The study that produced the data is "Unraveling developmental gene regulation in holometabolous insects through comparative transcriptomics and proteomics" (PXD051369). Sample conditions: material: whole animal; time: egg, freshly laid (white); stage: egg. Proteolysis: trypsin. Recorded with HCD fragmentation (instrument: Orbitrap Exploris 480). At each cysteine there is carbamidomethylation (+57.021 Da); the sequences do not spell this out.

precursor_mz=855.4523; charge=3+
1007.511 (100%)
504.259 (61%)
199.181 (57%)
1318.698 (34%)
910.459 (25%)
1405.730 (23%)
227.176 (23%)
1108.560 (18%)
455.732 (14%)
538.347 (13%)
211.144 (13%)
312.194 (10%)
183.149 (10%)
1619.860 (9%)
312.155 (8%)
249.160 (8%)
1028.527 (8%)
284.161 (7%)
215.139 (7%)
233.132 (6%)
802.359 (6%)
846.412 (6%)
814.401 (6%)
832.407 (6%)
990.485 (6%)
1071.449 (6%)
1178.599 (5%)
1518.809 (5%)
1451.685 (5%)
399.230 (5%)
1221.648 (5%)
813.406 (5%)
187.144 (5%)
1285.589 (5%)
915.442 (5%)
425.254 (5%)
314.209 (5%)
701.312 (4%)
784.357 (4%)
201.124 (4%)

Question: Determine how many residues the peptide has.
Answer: Residue count: 23.

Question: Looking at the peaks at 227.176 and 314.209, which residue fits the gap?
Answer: The spacing comes out at 87.033. That corresponds to serine (S), residue mass 87.032.

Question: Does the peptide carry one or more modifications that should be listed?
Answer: No, nothing to report.

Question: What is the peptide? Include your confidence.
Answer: IISSTENSITISPLTPPCDLHLR (confidence 0.99)

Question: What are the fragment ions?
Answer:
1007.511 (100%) y8
504.259 (61%) y8++
199.181 (57%) a2
1318.698 (34%) y11
910.459 (25%) y7
1405.730 (23%) y12
227.176 (23%) b2
1108.560 (18%) y9
455.732 (14%) y7++
538.347 (13%) y4
211.144 (13%) int. PL
312.194 (10%) int. PLT
183.149 (10%) int. PL-CO
1619.860 (9%) y14
312.155 (8%) unassigned
249.160 (8%) unassigned
1028.527 (8%) b10-H2O
284.161 (7%) unassigned
215.139 (7%) int. IT
233.132 (6%) unassigned
802.359 (6%) unassigned
846.412 (6%) unassigned
814.401 (6%) b8-H2O
832.407 (6%) b8
990.485 (6%) y8-NH3
1071.449 (6%) unassigned
1178.599 (5%) unassigned
1518.809 (5%) y13
1451.685 (5%) unassigned
399.230 (5%) unassigned
1221.648 (5%) y10
813.406 (5%) y6
187.144 (5%) int. IT-CO
1285.589 (5%) unassigned
915.442 (5%) unassigned
425.254 (5%) unassigned
314.209 (5%) b3
701.312 (4%) unassigned
784.357 (4%) unassigned
201.124 (4%) int. IS